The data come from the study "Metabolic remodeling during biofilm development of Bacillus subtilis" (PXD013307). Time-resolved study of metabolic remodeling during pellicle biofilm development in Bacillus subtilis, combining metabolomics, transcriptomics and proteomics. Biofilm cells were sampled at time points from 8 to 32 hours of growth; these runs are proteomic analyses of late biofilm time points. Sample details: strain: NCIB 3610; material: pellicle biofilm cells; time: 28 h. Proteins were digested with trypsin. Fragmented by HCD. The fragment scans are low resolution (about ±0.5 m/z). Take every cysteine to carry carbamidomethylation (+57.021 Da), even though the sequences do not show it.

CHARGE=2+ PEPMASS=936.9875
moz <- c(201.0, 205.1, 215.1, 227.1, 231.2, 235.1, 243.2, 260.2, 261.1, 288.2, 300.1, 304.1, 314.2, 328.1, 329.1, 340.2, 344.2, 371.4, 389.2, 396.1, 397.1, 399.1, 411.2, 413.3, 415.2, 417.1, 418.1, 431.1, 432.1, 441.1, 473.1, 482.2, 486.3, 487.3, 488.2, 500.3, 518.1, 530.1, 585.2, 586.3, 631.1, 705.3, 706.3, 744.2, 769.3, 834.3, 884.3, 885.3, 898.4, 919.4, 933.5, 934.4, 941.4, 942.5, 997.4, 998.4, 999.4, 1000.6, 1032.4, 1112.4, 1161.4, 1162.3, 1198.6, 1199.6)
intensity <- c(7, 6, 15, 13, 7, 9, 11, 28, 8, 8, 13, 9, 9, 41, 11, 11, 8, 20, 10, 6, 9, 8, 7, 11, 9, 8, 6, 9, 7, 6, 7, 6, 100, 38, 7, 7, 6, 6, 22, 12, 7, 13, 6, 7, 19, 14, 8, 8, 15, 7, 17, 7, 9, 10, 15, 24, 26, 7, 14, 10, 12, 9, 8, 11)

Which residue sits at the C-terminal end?
Residue: lysine (K).

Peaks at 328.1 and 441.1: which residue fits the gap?
The two peaks differ by 113.0; this matches leucine or isoleucine (L/I), residue mass 113.1.

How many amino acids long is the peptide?
Residues: 18.

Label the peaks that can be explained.
260.2 (y2 +LK) | 389.2 (y3 +E) | 486.3 (y4 +P) | 585.2 (y5 +V) | 884.3 (y8 +PSD) | 941.4 (y9 +G) | 998.4 (y10 +G) | 1198.6 (y12 +SL) | 215.1 (b2 +VD) | 328.1 (b3 +I) | 441.1 (b4 +I) | 243.2 (y2-NH3) | 744.2 (b7-H2O) | 300.1 (a3) | 413.3 (a4) | 500.3 (a5) | 487.3 (y4+i)

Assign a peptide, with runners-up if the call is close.
VDIISM(+15.99)SLGGPSDVPELK
Confidence: 99%

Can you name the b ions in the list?
b2, b3 and b4.

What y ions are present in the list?
y2, y3, y4, y5, y8, y9, y10 and y12.